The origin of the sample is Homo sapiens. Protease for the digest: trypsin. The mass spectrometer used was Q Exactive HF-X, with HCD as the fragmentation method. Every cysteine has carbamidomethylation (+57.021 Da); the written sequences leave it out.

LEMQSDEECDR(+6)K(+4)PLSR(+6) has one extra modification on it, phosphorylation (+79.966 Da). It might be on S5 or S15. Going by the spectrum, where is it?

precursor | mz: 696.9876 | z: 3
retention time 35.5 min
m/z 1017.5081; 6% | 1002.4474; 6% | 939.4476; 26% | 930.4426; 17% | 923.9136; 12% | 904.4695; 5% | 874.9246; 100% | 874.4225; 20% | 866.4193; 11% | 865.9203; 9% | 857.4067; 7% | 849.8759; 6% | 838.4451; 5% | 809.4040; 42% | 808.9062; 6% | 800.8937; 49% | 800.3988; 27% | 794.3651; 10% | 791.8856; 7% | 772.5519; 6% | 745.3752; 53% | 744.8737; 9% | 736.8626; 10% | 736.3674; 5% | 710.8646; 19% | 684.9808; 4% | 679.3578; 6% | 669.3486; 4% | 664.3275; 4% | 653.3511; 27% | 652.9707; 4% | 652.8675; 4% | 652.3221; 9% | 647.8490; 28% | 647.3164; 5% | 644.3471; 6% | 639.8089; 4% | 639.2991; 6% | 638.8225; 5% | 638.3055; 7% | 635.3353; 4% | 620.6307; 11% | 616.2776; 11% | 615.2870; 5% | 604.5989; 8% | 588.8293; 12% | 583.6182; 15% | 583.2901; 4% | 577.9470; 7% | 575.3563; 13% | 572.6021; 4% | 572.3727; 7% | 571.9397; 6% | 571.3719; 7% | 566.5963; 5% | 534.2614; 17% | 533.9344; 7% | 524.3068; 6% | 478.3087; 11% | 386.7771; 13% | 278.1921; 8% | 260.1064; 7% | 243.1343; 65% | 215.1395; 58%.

y6²⁺ at 386.7771, y10²⁺ at 653.3511 and y11²⁺ at 710.8646: consistent with S5, not with S15. Position of the modification: S5. Written out: LEMQS(ph)DEECDR(+6)K(+4)PLSR(+6).

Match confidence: 99%
Assigned peaks: y14-H3PO4²⁺ = 874.9246, b2 = 243.1343, a2 = 215.1395, y12-H3PO4²⁺ = 745.3752, y13-H3PO4²⁺ = 809.4040, y10²⁺ = 653.3511, y15-H3PO4²⁺ = 939.4476, y11²⁺ = 710.8646, y6²⁺ = 386.7771, y9²⁺ = 588.8293, y14²⁺ = 923.9136, y14³⁺ = 616.2776, y4 = 478.3087, y12²⁺ = 794.3651, int MQ = 260.1064, y8²⁺ = 524.3068, y13-NH3²⁺ = 849.8759, y10-H2O²⁺ = 644.3471, y6 = 772.5519, y13³⁺ = 572.6021, precursor-H3PO4³⁺ = 664.3275